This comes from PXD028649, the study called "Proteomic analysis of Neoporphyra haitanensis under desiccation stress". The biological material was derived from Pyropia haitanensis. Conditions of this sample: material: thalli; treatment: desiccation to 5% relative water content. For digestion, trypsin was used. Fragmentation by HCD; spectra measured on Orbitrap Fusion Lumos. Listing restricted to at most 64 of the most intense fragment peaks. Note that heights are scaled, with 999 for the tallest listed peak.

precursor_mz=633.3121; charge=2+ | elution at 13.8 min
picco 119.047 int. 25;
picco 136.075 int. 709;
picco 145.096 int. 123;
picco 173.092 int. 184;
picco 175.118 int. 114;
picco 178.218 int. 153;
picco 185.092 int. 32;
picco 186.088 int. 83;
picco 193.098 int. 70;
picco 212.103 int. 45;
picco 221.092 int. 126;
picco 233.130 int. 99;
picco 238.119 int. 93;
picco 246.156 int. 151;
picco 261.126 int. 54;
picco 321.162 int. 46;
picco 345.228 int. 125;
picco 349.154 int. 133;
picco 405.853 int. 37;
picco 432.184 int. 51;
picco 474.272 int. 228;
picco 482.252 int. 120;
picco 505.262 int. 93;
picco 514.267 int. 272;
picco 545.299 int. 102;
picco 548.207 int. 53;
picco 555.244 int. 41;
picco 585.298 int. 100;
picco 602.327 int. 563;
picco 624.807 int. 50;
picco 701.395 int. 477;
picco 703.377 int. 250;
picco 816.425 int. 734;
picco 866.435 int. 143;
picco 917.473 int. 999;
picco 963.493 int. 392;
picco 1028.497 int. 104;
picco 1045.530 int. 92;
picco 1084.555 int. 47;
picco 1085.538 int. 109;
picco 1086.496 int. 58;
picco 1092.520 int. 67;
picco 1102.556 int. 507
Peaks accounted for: 175.12 (y1+), 246.16 (y2+), 345.23 (y3+), 474.27 (y4+), 602.33 (y5+), 701.40 (y6+), 816.43 (y7+), 917.47 (y8+), 1045.53 (y9+), 1102.56 (y10+), 221.09 (b2+), 349.15 (b3+), 585.30 (y5-NH3+), 1028.50 (y9-NH3+), 514.27 (y9-H2O++), 1084.56 (y10-H2O+), 1085.54 (y10-NH3+), 432.18 (b4-H2O+), 548.21 (b5-NH3+), 193.10 (a2+), 321.16 (a3+), 624.81 (parent-NH3++), 186.09 (int GQ), 136.08 (imm Y)
Best candidate: YGQTDVQEVAR 99%
Modifications: none
Monoisotopic mass: 1264.6048 Da
Error: +3.8 ppm
Matched intensity: 74%
Cleavages seen: 10 of 10
Measured neutral mass: 1264.610 Da
Residues whose order the peaks leave open: none